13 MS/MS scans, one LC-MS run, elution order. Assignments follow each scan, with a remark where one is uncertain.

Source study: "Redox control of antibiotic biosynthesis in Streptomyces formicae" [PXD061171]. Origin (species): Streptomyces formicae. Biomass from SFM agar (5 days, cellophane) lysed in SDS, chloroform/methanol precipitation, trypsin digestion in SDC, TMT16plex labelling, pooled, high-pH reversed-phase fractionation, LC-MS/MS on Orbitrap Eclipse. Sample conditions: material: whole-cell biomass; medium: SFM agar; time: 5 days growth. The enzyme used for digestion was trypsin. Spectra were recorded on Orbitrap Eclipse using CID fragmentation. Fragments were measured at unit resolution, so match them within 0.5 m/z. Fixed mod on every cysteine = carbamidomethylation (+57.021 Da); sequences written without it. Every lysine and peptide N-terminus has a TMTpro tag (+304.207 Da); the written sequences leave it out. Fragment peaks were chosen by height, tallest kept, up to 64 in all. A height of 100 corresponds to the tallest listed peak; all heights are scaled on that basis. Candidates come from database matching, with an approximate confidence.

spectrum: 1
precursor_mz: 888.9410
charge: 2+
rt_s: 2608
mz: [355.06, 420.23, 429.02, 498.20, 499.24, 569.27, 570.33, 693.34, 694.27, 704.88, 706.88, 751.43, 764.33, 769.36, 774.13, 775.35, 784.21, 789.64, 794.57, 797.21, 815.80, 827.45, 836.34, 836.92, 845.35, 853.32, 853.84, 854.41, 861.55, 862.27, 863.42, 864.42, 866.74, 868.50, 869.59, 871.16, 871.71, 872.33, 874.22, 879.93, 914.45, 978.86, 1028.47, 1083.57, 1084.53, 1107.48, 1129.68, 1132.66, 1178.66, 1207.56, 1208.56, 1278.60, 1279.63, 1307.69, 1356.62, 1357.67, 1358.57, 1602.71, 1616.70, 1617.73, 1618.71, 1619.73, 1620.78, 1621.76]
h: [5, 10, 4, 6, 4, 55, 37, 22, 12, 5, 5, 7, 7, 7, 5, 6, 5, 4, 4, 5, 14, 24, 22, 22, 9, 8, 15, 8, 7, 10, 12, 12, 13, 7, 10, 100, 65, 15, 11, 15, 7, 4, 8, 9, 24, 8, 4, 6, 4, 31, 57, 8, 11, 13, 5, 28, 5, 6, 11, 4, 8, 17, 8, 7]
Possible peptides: {"DGTDAVGTADAPPER selected as M+1": 0.99}
Matched intensity: 24%
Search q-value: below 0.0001
Order not fixed by the main ion series: G2-D4, G7-D10, P12-R15
Identified fragments:
mz,ion
420.23,b1
498.20,y4
569.27,y5
693.34,b4
694.27,b4 M+1
764.33,b5
845.35,b6-H2O
863.42,b6
1083.57,y11
1207.56,b10
1278.60,b11
1356.62,y14
1357.67,b12-H2O
1358.57,b12-H2O M+1

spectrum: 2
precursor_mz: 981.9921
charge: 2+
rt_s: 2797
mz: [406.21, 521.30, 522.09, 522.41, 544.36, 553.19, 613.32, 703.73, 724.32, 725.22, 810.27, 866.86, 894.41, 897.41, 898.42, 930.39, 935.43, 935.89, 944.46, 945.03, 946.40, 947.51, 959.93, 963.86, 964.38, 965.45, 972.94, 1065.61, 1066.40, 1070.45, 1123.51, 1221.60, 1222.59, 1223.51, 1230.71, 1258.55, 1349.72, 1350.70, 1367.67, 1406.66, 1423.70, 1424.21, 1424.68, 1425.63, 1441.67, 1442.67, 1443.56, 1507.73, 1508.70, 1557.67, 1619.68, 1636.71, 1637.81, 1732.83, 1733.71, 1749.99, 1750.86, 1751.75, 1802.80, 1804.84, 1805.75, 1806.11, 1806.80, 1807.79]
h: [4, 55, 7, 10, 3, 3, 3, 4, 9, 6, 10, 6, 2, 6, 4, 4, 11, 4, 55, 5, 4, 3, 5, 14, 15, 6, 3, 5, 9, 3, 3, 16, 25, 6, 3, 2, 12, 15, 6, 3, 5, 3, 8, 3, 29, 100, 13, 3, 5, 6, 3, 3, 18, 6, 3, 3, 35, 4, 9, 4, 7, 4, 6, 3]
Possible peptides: {"TDPSTSATGVQGTEIHG selected as M+1": 0.75, "TDPSTSATGVQ(deam)GTEIHG": 0.25}
A deamidated peptide is hard to tell from a heavier isotope of the unmodified one.
Identified fragments (top candidate):
mz,ion
406.21,b1
521.30,b2
613.32,y6
724.32,y7-NH3
897.41,y9
935.43,b16-NH3^2 or b16-H2O^2
944.46,b16^2
946.40,b7-H2O
947.51,b7-H2O M+1
964.38,b7
965.45,b7 M+1
1065.61,b8
1221.60,b10
1349.72,b11
1406.66,b12
1423.70,y15-H2O
1424.68,y15-NH3
1425.63,y15-NH3 M+1
1441.67,y15
1507.73,b13
1619.68,b14-NH3
1636.71,b14
1732.83,b15-NH3
1733.71,b15-NH3 M+1
1749.99,b15

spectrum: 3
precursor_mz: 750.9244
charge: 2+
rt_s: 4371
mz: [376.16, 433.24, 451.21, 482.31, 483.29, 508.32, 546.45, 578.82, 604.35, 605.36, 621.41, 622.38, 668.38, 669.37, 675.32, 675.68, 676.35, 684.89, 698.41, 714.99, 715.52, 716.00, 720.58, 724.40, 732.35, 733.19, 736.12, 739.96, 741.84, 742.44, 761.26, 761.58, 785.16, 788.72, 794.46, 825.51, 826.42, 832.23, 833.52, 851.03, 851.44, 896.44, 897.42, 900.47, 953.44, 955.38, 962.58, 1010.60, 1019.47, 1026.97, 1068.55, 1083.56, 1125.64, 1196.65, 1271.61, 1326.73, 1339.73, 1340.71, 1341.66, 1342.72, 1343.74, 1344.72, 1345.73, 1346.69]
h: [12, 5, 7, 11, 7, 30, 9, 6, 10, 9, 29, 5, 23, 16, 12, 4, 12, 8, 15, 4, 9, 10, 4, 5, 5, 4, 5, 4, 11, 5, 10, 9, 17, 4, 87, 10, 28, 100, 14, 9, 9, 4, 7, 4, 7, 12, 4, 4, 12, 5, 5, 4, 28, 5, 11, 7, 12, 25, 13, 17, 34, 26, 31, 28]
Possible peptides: not identified

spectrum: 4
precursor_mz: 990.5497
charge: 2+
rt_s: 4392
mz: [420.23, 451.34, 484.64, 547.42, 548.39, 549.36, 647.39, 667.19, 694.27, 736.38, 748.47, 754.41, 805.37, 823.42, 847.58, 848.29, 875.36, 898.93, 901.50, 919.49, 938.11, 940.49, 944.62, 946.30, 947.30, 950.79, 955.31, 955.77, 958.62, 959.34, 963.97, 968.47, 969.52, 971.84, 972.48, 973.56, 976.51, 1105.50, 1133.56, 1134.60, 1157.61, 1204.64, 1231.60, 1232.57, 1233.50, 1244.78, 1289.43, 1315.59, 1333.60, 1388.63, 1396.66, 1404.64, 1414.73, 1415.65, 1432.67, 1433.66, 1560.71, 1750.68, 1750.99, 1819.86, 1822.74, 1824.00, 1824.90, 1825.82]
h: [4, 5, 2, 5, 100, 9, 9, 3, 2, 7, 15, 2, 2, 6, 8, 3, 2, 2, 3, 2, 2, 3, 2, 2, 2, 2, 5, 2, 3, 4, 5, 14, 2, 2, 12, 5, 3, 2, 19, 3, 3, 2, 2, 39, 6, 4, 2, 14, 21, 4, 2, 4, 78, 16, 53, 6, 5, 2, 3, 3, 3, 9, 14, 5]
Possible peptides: {"N(deam)STQSYFVTVPK": 0.99}
Matched intensity: 75%
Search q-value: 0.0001
Order not fixed by the main ion series: S2-Q4, Y6-F7
Identified fragments:
mz,ion
420.23,b1
451.34,y1
548.39,y2
549.36,y2 M+1
647.39,y3
736.38,b4
748.47,y4
805.37,b5-H2O
823.42,b5
847.58,y5
968.47,b6-H2O
976.51,y6-H2O
1105.50,a7
1133.56,b7
1134.60,b7 M+1
1157.61,y7
1204.64,a8
1232.57,b8
1233.50,b8 M+1
1244.78,y8
1315.59,b9-H2O
1333.60,b9
1404.64,a10
1414.73,b10-H2O
1432.67,b10
1433.66,b10 M+1
1560.71,y11

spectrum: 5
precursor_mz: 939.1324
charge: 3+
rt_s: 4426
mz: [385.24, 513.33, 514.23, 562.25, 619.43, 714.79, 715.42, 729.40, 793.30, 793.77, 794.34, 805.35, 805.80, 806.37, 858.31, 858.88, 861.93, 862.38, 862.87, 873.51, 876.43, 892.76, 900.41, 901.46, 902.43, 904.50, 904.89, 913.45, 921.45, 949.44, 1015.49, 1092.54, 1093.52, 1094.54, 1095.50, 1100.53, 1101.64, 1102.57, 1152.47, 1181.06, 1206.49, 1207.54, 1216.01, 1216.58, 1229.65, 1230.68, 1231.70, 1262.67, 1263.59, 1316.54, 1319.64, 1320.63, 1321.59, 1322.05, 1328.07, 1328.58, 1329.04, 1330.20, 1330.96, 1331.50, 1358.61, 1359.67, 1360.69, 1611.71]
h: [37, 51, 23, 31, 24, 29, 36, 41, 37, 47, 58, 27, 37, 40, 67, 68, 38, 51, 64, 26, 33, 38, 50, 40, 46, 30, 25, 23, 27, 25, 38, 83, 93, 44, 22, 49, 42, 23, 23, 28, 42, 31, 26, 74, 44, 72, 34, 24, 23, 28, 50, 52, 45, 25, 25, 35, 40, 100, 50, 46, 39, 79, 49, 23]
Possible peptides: {"EQGWATDLGGHEESINCIGAPIR selected as M+1": 0.80, "EQGWATDLGGHEESINCVAAPIR selected as M+1": 0.15, "EQGWATDLGGHEESIN(deam)CIGAPIR": 0.05}
Identified fragments (top candidate):
mz,ion
385.24,y3
513.33,y5
514.23,y5 M+1
562.25,b2
619.43,b3
793.30,b12^2
805.80,y15^2
862.38,y16^2
876.43,b5
900.41,y8
1092.54,b7
1100.53,y10
1101.64,y10 M+1
1216.01,b20^2
1229.65,y11
1262.67,b9
1263.59,b9 M+1
1319.64,b10
1320.63,b22^2
1358.61,y12

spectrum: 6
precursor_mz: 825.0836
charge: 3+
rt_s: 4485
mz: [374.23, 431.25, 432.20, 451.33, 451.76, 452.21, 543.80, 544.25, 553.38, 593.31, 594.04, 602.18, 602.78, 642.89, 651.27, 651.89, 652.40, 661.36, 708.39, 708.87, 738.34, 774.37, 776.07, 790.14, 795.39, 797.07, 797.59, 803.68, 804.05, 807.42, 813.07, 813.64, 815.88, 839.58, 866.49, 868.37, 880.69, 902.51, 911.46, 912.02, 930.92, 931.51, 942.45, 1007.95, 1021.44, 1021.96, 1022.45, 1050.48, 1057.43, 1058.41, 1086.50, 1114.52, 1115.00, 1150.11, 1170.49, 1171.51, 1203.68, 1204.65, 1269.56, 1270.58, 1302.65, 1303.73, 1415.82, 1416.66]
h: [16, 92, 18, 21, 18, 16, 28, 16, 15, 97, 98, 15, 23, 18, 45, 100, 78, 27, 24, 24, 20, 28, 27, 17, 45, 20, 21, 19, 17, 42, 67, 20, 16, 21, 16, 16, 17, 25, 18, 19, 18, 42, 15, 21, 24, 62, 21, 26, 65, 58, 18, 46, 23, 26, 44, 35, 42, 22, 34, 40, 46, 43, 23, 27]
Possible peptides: {"VGEALGADSVVLDM(ox)GSGYGGAAR selected as M+1": 0.99}
Matched intensity: 49%
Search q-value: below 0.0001
Order not fixed by the main ion series: V1-A4, G6-A7, D8-V10, D13-M14, G17-Y18, G20-A21, A22-R23
Identified fragments:
mz,ion
374.23,y4
431.25,y5
432.20,y5 M+1
642.89,b11-H2O^2
651.27,y7
651.89,b11^2
661.36,b4
708.87,b12^2
738.34,y8
774.37,b5
795.39,y9
839.58,b14^2
902.51,b7
911.46,b16^2
930.92,b17-H2O^2
942.45,y10 or y20^2
1021.96,b18^2
1050.48,b19^2
1057.43,y11
1086.50,b9-H2O
1114.52,b21^2
1170.49,y12
1171.51,y12 M+1
1203.68,b10
1204.65,b10 M+1
1269.56,y13
1302.65,b11
1303.73,b11 M+1
1415.82,b12

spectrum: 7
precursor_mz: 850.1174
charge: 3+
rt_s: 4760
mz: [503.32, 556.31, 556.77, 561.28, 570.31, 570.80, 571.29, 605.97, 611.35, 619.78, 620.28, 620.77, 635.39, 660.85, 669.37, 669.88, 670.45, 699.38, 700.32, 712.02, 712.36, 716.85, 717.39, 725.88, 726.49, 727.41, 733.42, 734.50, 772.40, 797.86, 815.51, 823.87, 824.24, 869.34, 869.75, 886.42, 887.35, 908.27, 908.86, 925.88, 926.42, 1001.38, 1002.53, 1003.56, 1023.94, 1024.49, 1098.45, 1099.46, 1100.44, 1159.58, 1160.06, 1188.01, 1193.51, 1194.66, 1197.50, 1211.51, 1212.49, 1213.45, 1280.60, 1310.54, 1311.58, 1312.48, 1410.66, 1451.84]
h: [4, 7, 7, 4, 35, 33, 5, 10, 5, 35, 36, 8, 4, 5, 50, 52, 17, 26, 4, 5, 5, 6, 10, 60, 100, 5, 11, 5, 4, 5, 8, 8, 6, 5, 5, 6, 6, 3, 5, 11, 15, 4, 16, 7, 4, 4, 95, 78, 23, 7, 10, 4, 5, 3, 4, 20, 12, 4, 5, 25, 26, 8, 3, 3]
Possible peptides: {"TLLTPGDHVVIPN(deam)DAYGGTFR": 0.70}
Identified fragments:
mz,ion
570.31,b8^2
605.97,y17^3 or y11^2
620.28,b9^2
669.88,b10^2
717.39,b11-H2O^2 or b11-NH3^2
725.88,b11^2
733.42,b4
734.50,b4 M+1
869.34,y8-NH3
886.42,y8
1001.38,y9
1002.53,b7
1003.56,b7 M+1
1098.45,y10
1099.46,y10 M+1
1193.51,y11-H2O
1194.66,y11-H2O M+1
1211.51,y11
1212.49,y11 M+1
1310.54,y12
1311.58,y12 M+1

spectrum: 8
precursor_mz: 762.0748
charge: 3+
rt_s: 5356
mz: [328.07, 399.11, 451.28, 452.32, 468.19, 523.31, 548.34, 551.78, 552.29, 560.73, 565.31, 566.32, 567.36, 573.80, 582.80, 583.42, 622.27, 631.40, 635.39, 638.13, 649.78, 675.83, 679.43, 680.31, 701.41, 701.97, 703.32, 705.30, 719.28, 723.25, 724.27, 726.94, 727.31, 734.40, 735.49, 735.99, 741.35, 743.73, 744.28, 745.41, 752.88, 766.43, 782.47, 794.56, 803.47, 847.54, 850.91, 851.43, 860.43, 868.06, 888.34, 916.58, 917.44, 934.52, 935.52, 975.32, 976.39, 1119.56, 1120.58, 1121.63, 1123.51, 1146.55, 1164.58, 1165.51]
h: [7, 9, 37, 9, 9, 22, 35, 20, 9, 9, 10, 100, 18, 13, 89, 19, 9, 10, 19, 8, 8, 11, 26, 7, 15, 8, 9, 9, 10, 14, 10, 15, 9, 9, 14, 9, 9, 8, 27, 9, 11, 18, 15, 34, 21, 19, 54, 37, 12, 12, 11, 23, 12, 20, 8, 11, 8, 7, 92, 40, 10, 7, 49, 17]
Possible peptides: {"FAPLNSWPDN(deam)ASLDK": 0.95}
Matched intensity: 61%
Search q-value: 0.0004
Order not fixed by the main ion series: F1-A2, P3-N5, P8-A11
Identified fragments:
mz,ion
451.28,y1
523.31,b2
548.34,y2-H2O
551.78,b7-H2O^2
560.73,b7^2
566.32,y2
567.36,y2 M+1
582.80,y8^2
675.83,y9^2
679.43,y3
680.31,y3 M+1
719.28,y10^2
766.43,y4
794.56,b12-H2O^2
803.47,b12^2
847.54,b5
850.91,b13-H2O^2
860.43,b13^2
934.52,b6
1120.58,b7
1121.63,b7 M+1
1146.55,y8-H2O
1164.58,y8
1165.51,y8 M+1

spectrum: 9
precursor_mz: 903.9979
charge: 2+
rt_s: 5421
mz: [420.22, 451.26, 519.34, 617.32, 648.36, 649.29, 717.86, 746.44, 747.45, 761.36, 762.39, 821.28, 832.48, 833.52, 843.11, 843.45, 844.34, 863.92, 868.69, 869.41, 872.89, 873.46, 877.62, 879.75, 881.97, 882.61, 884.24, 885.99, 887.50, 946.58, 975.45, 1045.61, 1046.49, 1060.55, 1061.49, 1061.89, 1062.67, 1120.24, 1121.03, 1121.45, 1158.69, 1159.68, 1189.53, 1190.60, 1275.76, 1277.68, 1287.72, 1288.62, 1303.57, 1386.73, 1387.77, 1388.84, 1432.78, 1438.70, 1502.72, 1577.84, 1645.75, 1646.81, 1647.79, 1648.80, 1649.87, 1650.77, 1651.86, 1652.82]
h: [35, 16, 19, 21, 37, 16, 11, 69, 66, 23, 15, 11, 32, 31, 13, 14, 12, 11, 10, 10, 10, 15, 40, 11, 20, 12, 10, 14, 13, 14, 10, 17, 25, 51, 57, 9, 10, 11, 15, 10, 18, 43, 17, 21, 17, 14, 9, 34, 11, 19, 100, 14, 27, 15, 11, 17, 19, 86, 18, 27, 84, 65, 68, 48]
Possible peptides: {"DVELALDELEVTR selected as M+1": 0.99}
Matched intensity: 24%
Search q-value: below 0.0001
Order not fixed by the main ion series: L6-D7, L9-R13
Identified fragments:
mz,ion
420.22,b1
519.34,b2
617.32,y5
648.36,b3
649.29,b3 M+1
746.44,y6
761.36,b4
832.48,b5
843.45,y7-H2O
1045.61,y9
1060.55,b7
1158.69,y10
1189.53,b8
1287.72,y11
1386.73,y12

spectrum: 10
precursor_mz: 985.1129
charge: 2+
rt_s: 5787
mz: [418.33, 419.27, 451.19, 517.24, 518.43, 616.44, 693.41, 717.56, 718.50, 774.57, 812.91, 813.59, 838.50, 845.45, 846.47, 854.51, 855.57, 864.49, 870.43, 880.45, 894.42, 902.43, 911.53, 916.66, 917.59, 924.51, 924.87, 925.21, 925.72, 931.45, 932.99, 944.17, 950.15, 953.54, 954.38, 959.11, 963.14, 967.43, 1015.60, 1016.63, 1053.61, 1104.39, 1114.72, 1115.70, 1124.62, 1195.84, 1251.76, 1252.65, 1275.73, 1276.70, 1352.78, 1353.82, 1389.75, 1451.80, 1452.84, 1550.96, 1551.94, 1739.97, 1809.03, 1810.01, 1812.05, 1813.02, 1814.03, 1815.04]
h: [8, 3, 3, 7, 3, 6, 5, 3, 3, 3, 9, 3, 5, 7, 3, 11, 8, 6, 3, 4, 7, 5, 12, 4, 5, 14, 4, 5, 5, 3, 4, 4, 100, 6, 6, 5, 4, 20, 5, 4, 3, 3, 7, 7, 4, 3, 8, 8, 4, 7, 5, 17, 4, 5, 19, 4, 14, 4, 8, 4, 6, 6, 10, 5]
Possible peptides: {"LVVTGAAVVPLQLVER selected as M+1": 0.85, "LVVTGAAVVPLQ(deam)LVER": 0.10}
A deamidated peptide is hard to tell from a heavier isotope of the unmodified one.
Matched intensity: 24%
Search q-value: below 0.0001
Order not fixed by the main ion series: P10-Q12, L13-R16
Identified fragments (top candidate):
mz,ion
418.33,b1
419.27,b1 M+1
517.24,b2
518.43,b2 M+1
616.44,b3
717.56,b4
774.57,b5
845.45,b6
846.47,b6 M+1
854.51,y7
916.66,b7
953.54,y8
1015.60,b8
1114.72,b9
1251.76,y12
1352.78,y13
1451.80,y14
1452.84,b12
1550.96,y15

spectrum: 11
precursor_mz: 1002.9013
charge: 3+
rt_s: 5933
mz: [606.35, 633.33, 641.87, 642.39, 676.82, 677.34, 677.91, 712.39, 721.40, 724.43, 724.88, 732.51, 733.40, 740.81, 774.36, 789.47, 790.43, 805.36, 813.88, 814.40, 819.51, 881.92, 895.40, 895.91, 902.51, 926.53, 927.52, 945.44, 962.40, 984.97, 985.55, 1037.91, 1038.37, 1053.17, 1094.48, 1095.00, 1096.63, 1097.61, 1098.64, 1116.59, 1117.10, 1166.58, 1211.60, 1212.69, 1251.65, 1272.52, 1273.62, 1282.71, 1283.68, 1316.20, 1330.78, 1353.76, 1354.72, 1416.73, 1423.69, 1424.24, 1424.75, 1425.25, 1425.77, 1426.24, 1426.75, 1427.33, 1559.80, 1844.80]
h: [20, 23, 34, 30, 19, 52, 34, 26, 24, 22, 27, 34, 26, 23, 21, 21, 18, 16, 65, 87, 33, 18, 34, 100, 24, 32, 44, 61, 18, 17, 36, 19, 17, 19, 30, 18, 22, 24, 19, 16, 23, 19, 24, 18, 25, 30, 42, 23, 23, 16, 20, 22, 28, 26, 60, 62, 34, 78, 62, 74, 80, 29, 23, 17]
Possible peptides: {"AEGLTGQ(deam)LQAAVDKLQGQIETAR": 0.35, "AEGLTGQLQAAVDKLQGQIETAR selected as M+1": 0.05}
A deamidated peptide is hard to tell from a heavier isotope of the unmodified one.
Identified fragments (top candidate):
mz,ion
724.43,y10^2
774.36,y7
902.51,y8
945.44,b7-NH3
962.40,b7
1053.17,b15^2
1116.59,y18^2
1117.10,b16^2
1166.58,y19^2
1251.65,y21^2
1316.20,y22^2
1330.78,b20^2
1416.73,b22^2
1559.80,b13

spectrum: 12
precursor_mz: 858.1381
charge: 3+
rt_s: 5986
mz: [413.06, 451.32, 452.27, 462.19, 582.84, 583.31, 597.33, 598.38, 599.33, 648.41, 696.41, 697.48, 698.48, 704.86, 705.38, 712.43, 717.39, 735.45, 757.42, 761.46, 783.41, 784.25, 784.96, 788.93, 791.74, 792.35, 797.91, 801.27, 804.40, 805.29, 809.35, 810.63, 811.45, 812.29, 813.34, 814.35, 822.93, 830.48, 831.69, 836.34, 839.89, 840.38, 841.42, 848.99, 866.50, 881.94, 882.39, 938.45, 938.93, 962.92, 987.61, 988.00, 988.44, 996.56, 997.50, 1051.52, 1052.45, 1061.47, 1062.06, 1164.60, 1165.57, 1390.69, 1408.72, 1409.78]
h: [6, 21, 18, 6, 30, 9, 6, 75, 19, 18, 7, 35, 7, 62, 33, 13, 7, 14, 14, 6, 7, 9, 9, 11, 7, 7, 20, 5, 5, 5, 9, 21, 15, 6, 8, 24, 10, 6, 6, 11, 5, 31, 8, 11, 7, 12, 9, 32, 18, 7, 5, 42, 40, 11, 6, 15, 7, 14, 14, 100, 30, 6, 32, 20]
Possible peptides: {"FPVSMGQLPEN(deam)ADALVFK": 0.90}
Matched intensity: 61%
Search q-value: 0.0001
Order not fixed by the main ion series: F1-V3, G6-Q7, P9-E10, N11-A12, D13-A14
Identified fragments:
mz,ion
451.32,y1
582.84,b8^2
598.38,y2
599.33,y2 M+1
648.41,b3
697.48,y3
698.48,y3 M+1
704.86,y10^2
717.39,b4-H2O
735.45,b4
761.46,y11^2
788.93,b12^2
810.63,y4
866.50,b5
881.94,b14^2
938.45,b15^2
962.92,y15^2
988.00,b16^2
996.56,y6
997.50,y6 M+1
1051.52,b7
1052.45,b7 M+1
1061.47,b17^2 or y17^2
1164.60,b8
1165.57,b8 M+1
1390.69,b10
1408.72,y10
1409.78,y10 M+1

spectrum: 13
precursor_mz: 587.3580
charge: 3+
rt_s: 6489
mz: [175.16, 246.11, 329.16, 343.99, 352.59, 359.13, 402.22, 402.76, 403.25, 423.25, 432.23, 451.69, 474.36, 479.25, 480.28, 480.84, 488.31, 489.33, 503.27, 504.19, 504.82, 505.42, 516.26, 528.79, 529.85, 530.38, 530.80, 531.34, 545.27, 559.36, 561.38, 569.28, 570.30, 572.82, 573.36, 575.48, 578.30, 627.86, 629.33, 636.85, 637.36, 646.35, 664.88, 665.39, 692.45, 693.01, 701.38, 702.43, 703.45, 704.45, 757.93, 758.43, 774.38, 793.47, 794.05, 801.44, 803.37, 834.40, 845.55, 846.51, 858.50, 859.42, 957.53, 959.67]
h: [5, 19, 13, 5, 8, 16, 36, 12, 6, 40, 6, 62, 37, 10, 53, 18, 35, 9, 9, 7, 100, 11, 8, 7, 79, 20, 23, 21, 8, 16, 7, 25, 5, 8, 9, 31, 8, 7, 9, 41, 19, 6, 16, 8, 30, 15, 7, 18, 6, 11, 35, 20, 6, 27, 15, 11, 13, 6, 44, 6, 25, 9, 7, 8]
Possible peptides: {"AQSIVVGVLTELAR": 0.90}
Matched intensity: 46%
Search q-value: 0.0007
Termini: one end was not made by the enzyme
Order not fixed by the main ion series: S3-I4, L9-T10
Identified fragments:
mz,ion
175.16,y1
246.11,y2
359.13,y3
402.22,b5^2
479.25,y9^2
480.28,b7^2
488.31,y4
489.33,y4 M+1
528.79,y10^2
529.85,b8^2
573.36,b3-H2O
627.86,b10-H2O^2
629.33,y12^2
636.85,b10^2
692.45,b11-H2O^2
693.01,y13^2
701.38,b11^2
702.43,y6
703.45,y6 M+1
704.45,b4
757.93,b12^2
793.47,b13^2
801.44,y7
803.37,b5
858.50,y8
859.42,y8 M+1
957.53,y9
959.67,b7